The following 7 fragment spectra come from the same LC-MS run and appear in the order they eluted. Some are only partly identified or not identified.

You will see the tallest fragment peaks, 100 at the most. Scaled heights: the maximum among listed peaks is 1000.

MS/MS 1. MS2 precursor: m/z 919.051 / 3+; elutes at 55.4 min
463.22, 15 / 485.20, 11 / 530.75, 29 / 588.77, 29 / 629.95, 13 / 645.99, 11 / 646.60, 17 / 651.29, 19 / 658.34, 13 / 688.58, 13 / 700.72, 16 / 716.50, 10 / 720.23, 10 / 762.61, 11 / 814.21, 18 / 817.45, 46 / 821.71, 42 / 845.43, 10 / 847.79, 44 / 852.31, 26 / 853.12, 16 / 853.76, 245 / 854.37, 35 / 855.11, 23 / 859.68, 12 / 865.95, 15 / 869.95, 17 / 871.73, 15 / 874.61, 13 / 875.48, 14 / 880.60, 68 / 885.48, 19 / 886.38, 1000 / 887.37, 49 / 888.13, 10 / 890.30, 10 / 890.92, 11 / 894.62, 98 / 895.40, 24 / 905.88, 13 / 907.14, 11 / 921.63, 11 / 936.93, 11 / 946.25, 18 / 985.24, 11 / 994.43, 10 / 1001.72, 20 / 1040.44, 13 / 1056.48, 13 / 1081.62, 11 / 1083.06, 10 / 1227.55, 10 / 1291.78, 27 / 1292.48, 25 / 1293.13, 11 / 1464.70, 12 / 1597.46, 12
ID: (+229.16)-AEEEGGS(+79.97)EEEGS(+79.97)DRSPQESK(+229.16), 0.55 or (+229.16)-AEEEGGS(+79.97)EEEGSDRS(+79.97)PQESK(+229.16), 0.35
The site of the modification is ambiguous.
Measured neutral mass: 2754.131 Da
Explained peaks (first sequence):
* 886.38 = prec-H3PO4+++
* 817.45 = y5+
* 588.77 = y8++
* 530.75 = y7++

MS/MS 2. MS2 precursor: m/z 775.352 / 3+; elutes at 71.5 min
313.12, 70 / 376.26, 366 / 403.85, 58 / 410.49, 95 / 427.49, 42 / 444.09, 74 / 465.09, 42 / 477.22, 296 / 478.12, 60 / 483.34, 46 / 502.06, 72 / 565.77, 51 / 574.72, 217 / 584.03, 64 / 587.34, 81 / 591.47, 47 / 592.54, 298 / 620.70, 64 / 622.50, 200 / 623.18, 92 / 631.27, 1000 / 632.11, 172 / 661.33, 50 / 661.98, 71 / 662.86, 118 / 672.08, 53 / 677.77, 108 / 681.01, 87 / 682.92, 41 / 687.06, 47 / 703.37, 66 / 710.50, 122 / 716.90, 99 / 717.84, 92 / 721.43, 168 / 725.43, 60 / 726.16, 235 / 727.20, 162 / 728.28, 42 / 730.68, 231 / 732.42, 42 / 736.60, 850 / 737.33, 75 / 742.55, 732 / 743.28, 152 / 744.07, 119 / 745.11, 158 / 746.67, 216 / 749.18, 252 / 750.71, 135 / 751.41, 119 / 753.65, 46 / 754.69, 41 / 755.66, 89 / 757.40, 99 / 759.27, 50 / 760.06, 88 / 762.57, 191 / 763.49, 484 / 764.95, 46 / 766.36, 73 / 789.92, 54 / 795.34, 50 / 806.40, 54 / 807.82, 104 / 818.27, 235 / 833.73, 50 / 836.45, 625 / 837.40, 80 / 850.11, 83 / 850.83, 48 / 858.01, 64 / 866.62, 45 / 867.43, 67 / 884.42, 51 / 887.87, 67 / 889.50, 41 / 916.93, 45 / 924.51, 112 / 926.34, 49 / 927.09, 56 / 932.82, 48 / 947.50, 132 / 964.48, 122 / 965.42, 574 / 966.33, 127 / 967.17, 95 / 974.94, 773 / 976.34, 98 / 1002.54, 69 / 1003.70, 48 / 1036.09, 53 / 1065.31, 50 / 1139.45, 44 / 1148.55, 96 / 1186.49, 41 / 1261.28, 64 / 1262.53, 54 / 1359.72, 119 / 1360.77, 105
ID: (+229.16)-ESSESTNT(+79.97)TIEDEDTK(+229.16), 0.50 or (+229.16)-ESSESTNTT(+79.97)IEDEDTK(+229.16), 0.45
The site of the modification is ambiguous.
Measured neutral mass: 2323.034 Da
Explained peaks (first sequence):
* 631.27 = b10-H3PO4++
* 974.94 = b15++
* 742.55 = prec-H3PO4+++
* 836.45 = y5+
* 965.42 = y6+
* 376.26 = y1+
* 592.54 = y3+
* 477.22 = y2+
* 749.18 = b5+
* 818.27 = b13-H3PO4++ or y5-H2O+
* 574.72 = b9-H3PO4++
* 721.43 = y4+
* 745.11 = b11++
* 947.50 = b7-NH3+ or y6-H2O+
* 966.33 = y6+ M+1
* 964.48 = b7+
* 1359.72 = b10+
* 924.51 = b14++
* 1360.77 = b10+ M+1
* 1148.55 = b9-H3PO4+
* 681.01 = y9++
* 837.40 = y5+ M+1
* 703.37 = y4-H2O+
* 478.12 = y2+ M+1

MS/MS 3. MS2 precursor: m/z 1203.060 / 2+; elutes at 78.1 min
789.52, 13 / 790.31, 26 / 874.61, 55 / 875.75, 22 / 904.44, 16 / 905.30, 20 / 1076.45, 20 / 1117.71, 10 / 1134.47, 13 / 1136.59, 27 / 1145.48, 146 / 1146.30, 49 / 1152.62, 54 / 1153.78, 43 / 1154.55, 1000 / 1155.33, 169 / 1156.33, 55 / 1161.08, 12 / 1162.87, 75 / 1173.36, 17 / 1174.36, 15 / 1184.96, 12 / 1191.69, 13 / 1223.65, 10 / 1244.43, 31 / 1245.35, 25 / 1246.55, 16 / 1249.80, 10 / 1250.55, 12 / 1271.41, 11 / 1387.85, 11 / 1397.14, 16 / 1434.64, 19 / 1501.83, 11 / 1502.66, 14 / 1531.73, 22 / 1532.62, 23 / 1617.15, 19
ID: (+229.16)-TAK(+229.16)DS(+79.97)DDDDDVTVTVDR, 0.90
Measured neutral mass: 2404.105 Da
Order taken from the database: T1-D4, S5-R17
Explained peaks:
* 1154.55 = prec-H3PO4++
* 874.61 = b4+
* 1532.62 = y13+ M+1
* 875.75 = b4+ M+1
* 1531.73 = y13+

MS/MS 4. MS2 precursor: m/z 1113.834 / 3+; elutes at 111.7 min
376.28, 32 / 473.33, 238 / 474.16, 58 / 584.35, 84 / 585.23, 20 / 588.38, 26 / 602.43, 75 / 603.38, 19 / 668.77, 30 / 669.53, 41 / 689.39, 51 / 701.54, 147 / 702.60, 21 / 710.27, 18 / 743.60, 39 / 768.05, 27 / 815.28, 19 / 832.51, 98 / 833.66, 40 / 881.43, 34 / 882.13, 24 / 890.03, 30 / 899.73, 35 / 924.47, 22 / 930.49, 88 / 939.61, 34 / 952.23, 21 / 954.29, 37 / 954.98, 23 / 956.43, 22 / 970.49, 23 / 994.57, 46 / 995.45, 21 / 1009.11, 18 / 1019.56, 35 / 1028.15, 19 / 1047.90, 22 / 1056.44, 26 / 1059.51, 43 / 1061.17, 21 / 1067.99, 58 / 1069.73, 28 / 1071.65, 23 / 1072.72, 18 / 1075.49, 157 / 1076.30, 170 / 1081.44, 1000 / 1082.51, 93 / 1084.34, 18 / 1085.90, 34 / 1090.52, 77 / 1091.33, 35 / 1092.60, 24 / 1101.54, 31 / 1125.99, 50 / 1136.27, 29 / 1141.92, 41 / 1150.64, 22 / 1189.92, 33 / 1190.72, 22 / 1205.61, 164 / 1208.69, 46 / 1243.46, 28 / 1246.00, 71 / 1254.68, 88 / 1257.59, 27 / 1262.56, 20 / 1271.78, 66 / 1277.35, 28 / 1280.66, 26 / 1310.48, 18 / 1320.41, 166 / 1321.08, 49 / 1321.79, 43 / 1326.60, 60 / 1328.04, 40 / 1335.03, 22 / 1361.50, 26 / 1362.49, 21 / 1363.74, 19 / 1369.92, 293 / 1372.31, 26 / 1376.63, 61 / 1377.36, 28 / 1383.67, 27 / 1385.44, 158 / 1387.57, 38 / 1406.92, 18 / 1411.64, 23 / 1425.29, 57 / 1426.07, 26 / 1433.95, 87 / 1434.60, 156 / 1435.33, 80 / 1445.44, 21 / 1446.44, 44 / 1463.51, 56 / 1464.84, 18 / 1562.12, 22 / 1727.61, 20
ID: (+229.16)-ETQTPLATHQS(+79.97)EEDEEDEEMVEPK(+229.16), 0.99
Measured neutral mass: 3338.480 Da
Order taken from the database: E1-Q3, P5-A7, Q10-E16
Explained peaks:
* 1081.44 = prec-H3PO4+++
* 1369.92 = b21++
* 473.33 = y2+
* 1076.30 = b17-H3PO4++
* 1320.41 = b20++ or b21-H3PO4++
* 1205.61 = y8+
* 1385.44 = b22-H3PO4++
* 701.54 = y4+
* 832.51 = y5+
* 1254.68 = b19++
* 1433.95 = b23-H3PO4++ or b22++
* 584.35 = y3-H2O+
* 1090.52 = y7+
* 602.43 = y3+
* 1376.63 = y21++
* 474.16 = y2+ M+1
* 1067.99 = b16++
* 689.39 = b4+
* 1208.69 = b9+
* 833.66 = y5+ M+1
* 1091.33 = y7+ M+1
* 376.28 = y1+
* 890.03 = b14-H3PO4++
* 768.05 = b12-H3PO4++
* 588.38 = b3+
* 970.49 = b7+
* 1071.65 = b8+
* 702.60 = y4+ M+1
* 585.23 = y3-H2O+ M+1
* 603.38 = y3+ M+1
* 1072.72 = b8+ M+1

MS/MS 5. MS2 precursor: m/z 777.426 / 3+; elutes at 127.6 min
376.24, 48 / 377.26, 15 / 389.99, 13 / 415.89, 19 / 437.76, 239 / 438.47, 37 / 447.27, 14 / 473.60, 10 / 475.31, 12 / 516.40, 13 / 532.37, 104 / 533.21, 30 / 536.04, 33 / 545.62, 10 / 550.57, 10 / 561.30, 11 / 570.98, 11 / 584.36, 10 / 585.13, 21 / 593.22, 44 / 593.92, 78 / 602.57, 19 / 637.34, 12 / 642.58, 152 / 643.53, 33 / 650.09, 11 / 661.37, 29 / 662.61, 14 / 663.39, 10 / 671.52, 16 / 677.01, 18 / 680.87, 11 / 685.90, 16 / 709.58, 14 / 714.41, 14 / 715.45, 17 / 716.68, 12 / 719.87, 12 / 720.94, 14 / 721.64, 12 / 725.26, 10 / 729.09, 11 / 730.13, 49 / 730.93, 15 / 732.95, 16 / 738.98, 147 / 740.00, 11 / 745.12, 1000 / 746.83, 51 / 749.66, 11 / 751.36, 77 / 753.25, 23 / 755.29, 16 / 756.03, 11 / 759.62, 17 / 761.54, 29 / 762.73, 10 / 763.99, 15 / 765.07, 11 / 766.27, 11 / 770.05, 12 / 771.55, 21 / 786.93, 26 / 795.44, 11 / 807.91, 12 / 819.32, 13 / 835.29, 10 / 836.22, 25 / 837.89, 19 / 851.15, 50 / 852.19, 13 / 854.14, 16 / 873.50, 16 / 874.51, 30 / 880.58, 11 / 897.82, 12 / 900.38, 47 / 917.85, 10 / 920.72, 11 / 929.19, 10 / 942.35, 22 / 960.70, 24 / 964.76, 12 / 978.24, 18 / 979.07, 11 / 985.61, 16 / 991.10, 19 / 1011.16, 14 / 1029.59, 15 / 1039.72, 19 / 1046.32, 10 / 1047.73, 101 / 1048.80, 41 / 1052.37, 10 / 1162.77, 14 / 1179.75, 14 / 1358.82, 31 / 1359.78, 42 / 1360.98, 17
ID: (+229.16)-MSK(+229.16)S(+79.97)PVDSSVLEGVK(+229.16), 0.95 or (+229.16)-MS(+79.97)K(+229.16)SPVDSSVLEGVK(+229.16), 0.05
The site of the modification is ambiguous.
Measured neutral mass: 2329.256 Da
Order taken from the database: M1-S4, P5-D7, S9-L11, G13-V14
Explained peaks (first sequence):
* 745.12 = prec-H3PO4+++
* 437.76 = b4-H3PO4++ or y6++
* 642.58 = b7++
* 532.37 = y3+
* 1047.73 = y8+
* 851.15 = b12-H3PO4++
* 730.13 = b10-H3PO4++
* 376.24 = y1+
* 593.22 = b7-H3PO4++
* 1359.78 = b9-H3PO4+
* 1048.80 = y8+ M+1
* 536.04 = b6-H3PO4++
* 1358.82 = y11+
* 533.21 = y3+ M+1
* 874.51 = b4-H3PO4+
* 661.37 = y4+
* 786.93 = b11-H3PO4++
* 960.70 = y7+
* 771.55 = prec-H2O+++
* 377.26 = y1+ M+1

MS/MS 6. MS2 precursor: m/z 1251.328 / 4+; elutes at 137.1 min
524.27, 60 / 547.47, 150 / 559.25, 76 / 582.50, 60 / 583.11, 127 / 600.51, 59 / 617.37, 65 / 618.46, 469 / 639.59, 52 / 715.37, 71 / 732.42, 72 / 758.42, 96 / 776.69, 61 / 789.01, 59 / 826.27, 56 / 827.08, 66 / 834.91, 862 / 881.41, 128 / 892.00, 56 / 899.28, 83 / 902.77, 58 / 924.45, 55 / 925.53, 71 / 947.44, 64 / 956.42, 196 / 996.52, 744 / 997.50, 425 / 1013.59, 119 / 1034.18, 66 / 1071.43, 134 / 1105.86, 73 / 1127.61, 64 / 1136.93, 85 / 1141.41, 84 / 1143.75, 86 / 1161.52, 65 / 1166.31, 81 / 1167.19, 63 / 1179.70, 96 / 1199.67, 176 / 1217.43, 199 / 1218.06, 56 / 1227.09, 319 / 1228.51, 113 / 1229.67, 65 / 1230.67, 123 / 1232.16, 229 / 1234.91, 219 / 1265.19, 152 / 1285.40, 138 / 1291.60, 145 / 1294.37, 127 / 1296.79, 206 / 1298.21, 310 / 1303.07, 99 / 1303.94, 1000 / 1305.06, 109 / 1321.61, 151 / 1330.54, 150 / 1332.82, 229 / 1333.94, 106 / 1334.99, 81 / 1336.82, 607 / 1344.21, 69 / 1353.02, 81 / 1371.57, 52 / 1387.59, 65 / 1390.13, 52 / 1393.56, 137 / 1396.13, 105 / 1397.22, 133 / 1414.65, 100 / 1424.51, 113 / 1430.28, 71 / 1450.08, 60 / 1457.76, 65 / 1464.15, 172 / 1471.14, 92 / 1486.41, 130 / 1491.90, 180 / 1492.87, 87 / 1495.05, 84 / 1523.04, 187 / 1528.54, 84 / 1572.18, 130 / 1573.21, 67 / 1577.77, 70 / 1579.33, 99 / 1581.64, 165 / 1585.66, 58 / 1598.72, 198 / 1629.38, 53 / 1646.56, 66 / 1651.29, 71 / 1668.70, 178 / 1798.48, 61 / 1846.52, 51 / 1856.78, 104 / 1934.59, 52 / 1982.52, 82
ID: (+229.16)-TASEPPLAPPVS(+79.97)EEEDEEEEEEEDDNEPPPVIAPRPEHTK(+229.16), 0.95
Measured neutral mass: 5001.283 Da
Order taken from the database: T1-E4, P6-L7, A8-E13, E14-D16, E19-D24, D25-N26, P28-V31, A33-K40
Explained peaks:
* 1303.94 = y31+++ or y32-H3PO4+++
* 834.91 = y13++
* 996.52 = y6+ or b8+
* 618.46 = b4+
* 1227.09 = prec-H3PO4++++
* 1523.04 = y24++
* 547.47 = y7++ or b9++
* 1393.56 = y22++
* 583.11 = y8++
* 1013.59 = y16++
* 899.28 = y14++
* 925.53 = b7+
* 715.37 = b5+
* 1585.66 = b13+
* 639.59 = y9++

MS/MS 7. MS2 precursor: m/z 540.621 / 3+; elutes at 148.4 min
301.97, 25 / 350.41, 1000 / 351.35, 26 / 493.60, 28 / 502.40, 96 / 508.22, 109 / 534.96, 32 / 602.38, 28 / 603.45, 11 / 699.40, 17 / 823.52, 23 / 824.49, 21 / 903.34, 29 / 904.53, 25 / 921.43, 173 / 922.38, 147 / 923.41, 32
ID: (+229.16)-YLS(+79.97)FTPPEK(+229.16), 0.75 or (+229.16)-YLSFT(+79.97)PPEK(+229.16), 0.05 or something unlisted, 0.20
The site of the modification is ambiguous.
Measured neutral mass: 1618.841 Da
Explained peaks (first sequence):
* 350.41 = y4++
* 921.43 = b5+
* 508.22 = prec-H3PO4+++
* 534.96 = prec-H2O+++
* 903.34 = b5-H2O+
* 602.38 = y3+
* 301.97 = y3++
* 823.52 = b5-H3PO4+
* 699.40 = y4+
* 603.45 = y3+ M+1

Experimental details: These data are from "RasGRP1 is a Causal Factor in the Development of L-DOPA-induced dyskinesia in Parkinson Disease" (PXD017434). The sample analysed here came from Mus musculus. Recorded for this sample: material: striatum; treatment: L-DOPA; extract: phosphopeptide enrichment (Fe-NTA). Protease for the digest: trypsin. The spectra come from Orbitrap Fusion, and fragmentation was by CID. Fragment m/z values are accurate only to about 0.5.